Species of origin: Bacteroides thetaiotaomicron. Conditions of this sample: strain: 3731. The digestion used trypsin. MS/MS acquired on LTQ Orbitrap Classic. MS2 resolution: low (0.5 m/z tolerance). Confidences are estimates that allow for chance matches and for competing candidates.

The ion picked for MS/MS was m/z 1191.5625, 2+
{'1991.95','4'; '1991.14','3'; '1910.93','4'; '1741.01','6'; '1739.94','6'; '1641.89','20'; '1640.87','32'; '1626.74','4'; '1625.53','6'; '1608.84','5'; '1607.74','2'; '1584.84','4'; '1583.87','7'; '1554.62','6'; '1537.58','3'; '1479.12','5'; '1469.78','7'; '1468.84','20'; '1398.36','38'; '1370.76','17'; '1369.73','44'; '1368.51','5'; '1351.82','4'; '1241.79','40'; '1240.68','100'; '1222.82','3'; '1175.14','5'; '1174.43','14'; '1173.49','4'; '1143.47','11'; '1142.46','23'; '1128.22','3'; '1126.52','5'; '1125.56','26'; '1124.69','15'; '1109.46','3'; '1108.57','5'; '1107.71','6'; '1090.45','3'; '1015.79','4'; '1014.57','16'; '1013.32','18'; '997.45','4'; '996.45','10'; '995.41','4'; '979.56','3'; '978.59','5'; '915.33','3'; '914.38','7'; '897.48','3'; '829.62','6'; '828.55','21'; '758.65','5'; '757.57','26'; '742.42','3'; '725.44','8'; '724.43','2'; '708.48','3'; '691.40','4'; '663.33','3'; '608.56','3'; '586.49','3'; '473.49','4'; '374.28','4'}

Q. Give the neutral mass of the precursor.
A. Neutral mass = 2 × (m/z − 1.00728) = 2381.110 Da.

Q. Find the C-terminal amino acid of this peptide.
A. R = arginine.

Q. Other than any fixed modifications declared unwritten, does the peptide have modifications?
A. The answer is no.

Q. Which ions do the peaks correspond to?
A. y3 at 374.28 | y4 at 473.49 | y5 at 586.49 | y7 at 757.57 | y8 at 828.55 | y9 at 1014.57 | y11 at 1240.68 | y12 at 1369.73 | y13 at 1468.84 | y14 at 1583.87 | y15 at 1640.87 | y16 at 1739.94 | y18 at 1910.93 | b8 at 742.42 | b10 at 914.38 | b12 at 1142.46 | b14 at 1368.51 | b15 at 1554.62 | b8-18 at 724.43 | b8-17 at 725.44 | b10-17 at 897.48 | b11-18 at 995.41 | b11-17 at 996.45 | b15-17 at 1537.58 | b16-18 at 1607.74 | b16-17 at 1608.84 | b20-17 at 1991.95 | b11 or y19^2 at 1013.32 | b12-17 or y10-18 at 1125.56 | y7 13C at 758.65 | y8 13C at 829.62 | b10 13C at 915.33 | b11-17 13C at 997.45 | b12 13C at 1143.47 | y11 13C at 1241.79 | y12 13C at 1370.76 | y13 13C at 1469.78 | y14 13C at 1584.84 | y15 13C at 1641.89 | y16 13C at 1741.01

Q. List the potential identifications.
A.
1. AGNDNGNVGDVEPEWAGNLVAQR (90%)

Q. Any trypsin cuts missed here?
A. No, none.

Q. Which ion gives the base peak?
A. m/z 1240.68 is identified as y11, representing the last 11 residues (PEWAGNLVAQR), charge 1+.

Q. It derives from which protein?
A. beta-fructofuranosidase (BatF92_31140, A0A3E5HDL4), residues 324 to 346 (other genes whose proteins hold it: 10).